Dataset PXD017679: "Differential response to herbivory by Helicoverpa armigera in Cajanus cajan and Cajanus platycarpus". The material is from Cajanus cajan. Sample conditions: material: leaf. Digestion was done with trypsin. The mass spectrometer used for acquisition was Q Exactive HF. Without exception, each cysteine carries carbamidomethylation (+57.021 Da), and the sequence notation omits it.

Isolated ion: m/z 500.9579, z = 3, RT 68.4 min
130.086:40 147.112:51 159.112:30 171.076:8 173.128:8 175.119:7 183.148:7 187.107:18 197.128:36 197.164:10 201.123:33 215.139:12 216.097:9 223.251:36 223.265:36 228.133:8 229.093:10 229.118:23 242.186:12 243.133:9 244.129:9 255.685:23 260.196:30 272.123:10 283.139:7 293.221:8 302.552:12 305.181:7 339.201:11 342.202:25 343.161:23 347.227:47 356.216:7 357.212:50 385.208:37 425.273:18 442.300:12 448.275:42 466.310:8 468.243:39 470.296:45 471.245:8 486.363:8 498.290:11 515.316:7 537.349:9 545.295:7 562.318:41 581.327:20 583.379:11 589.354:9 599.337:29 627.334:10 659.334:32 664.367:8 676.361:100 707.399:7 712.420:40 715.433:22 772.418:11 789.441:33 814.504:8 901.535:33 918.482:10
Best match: LKDILEINNTSLK
Probability: 99%
Mods: none; Calculated mass: 1499.8559 Da; Error: -2.7 ppm; Matched intensity: 58%; Cleavages seen: 11 of 12; Observed mass: 1499.852 Da; Stretches of unproven order: L1-K2
Annotated peaks:
y1: 147.112
y2: 260.196
y3: 347.227
y4: 448.275
y5: 562.318
y6: 676.361
y7: 789.441
y8: 918.482
b2: 242.186
b3: 357.212
b4: 470.296
b5: 583.379
b6: 712.420
y1-NH3: 130.086
y5-NH3: 545.295
y6-NH3: 659.334
y7-NH3: 772.418
b3-H2O: 339.201
a4: 442.300
internal SL-CO: 173.128
internal SL: 201.123
internal LE-CO: 215.139
internal NT: 216.097
internal IN: 228.133
internal NN: 229.093
internal DI: 229.118
internal LE: 243.133
internal KD: 244.129
internal DIL: 342.202
internal ILE: 356.216
internal DILE: 471.245